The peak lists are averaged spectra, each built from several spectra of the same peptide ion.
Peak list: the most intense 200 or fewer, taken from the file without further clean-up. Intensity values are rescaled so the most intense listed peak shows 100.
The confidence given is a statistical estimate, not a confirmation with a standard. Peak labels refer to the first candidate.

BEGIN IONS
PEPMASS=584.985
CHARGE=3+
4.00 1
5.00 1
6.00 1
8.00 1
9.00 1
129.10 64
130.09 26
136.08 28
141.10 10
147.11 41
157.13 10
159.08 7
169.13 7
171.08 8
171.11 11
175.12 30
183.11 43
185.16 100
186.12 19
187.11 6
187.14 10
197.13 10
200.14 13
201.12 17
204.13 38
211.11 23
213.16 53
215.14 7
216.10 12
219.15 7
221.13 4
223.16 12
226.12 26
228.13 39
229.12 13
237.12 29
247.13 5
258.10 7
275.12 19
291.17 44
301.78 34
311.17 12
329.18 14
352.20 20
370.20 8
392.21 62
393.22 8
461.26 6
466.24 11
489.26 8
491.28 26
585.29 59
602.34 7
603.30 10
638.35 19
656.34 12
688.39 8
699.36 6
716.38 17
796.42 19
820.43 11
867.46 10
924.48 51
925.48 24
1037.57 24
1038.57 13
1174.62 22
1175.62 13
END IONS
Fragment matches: 147.11 [y1] | 204.13 [y2] | 291.17 [y3] | 392.21 [y4] | 491.28 [y5] | 638.35 [y6] | 370.20 [y7++] | 796.42 [y8] | 867.46 [y9] | 924.48 [y10] | 1037.57 [y11] | 1174.62 [y12] | 656.34 [y13++] | 820.43 [y16++] | 228.13 [b2] | 329.18 [b3] | 716.38 [b6] | 129.10 [y1-H2O] | 130.09 [y1-NH3] | 186.12 [y2-H2O] | 187.11 [y2-NH3] | 211.11 [b2-NH3] | 311.17 [b3-H2O] | 699.36 [b6-NH3] | 200.14 [a2] | 688.39 [a6] | 159.08 [internal GT] | 171.11 [internal LG] | 183.11 [internal VT-H2O] | 187.14 [internal TL-CO] | 197.13 [internal TL-H2O] | 201.12 [internal VT] | 215.14 [internal TL] | 216.10 [internal NT] | 247.13 [internal HH-CO] | 275.12 [internal HH] | 352.20 [internal TLH] | 466.24 [internal NTLH] | 489.26 [internal TLHH] | 393.22 [y4 M+1] | 925.48 [y10 M+1] | 1038.57 [y11 M+1] | 1175.62 [y12 M+1]
Top hit: LNTLHHLGAGTFVTSGK, 99%
Protein: Uncharacterized protein YddH (yddH, P76121)
Position in protein: 168-184

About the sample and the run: Species: Escherichia coli. Precursors were fragmented using HCD.